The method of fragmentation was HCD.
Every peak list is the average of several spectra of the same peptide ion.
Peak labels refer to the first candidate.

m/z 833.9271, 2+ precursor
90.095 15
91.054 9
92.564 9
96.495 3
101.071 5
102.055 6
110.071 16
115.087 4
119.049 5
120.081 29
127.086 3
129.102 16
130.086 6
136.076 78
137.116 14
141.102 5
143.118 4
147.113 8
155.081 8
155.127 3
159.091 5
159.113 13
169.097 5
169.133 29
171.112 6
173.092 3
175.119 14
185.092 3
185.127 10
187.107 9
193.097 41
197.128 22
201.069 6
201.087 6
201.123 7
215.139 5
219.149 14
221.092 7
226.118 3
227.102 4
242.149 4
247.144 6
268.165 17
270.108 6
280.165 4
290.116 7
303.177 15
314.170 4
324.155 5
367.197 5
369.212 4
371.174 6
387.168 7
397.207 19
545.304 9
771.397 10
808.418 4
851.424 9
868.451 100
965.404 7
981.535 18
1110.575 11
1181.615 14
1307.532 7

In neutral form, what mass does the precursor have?
A neutral mass of 1665.840 Da follows from (m/z − 1.00728) × 2.

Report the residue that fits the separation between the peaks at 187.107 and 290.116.
A difference of 103.009 is observed; it matches cysteine (C), residue mass 103.009.

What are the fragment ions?
101.07 Imm-Q; 102.06 Imm-E; 159.11 a2; 169.10 b2-H2O; 175.12 y1; 187.11 b2; 268.17 internal PVA; 290.12 b3; 303.18 y2; 314.17 internal AEL; 324.16 internal PPE; 371.17 internal CPVA; 387.17 b4; 397.21 internal PVAE; 545.30 y4; 771.40 y6; 851.42 y7-NH3; 868.45 y7; 981.54 y8; 1110.58 y9; 1181.62 y10

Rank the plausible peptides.
SVCPVAELPPEIEQR - 99%

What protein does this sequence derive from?
N-acetylglucosamine-6-phosphate deacetylase (nagA, P0AF18), residues 30 to 44.